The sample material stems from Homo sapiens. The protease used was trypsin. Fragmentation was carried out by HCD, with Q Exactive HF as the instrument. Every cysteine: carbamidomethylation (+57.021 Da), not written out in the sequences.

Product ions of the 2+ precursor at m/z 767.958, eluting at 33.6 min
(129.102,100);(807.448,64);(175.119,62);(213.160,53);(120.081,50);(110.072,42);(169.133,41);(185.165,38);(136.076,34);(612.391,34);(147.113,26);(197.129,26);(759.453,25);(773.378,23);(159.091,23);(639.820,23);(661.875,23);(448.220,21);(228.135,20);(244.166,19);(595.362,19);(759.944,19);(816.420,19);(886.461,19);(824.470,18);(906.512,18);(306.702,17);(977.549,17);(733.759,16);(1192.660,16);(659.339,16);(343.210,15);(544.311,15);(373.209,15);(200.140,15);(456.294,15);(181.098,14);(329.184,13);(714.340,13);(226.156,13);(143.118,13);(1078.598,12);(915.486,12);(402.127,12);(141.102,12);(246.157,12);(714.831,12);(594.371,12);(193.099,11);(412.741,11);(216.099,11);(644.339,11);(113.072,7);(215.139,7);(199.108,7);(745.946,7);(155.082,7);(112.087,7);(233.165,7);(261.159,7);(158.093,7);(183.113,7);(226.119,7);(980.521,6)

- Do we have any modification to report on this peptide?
  Negative.

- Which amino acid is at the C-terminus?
  Arginine, symbol R.

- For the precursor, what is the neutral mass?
  1533.901 Da, calculated as (m/z − 1.00728) × 2.

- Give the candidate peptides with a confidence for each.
  LVLNTAVPDRLPAR
ID confidence: almost certain, 99%

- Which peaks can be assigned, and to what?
  - 112.09: imm(R-17)
- 158.09: y1-17
- 175.12: y1
- 185.17: a2
- 213.16: b2
- 246.16: y2
- 329.18: int LNT
- 343.21: y3
- 412.74: y7(2+)
- 456.29: y4
- 594.37: b6-18
- 595.36: y5-17
- 612.39: y5
- 661.88: y12(2+)
- 759.45: parent-17(2+)
- 807.45: y7-17
- 824.47: y7
- 906.51: y8-17
- 977.55: y9-17
- 1078.60: y10-17
- 1192.66: y11-17

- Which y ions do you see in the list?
  y1, y2, y3, y4, y5, y7 and y12.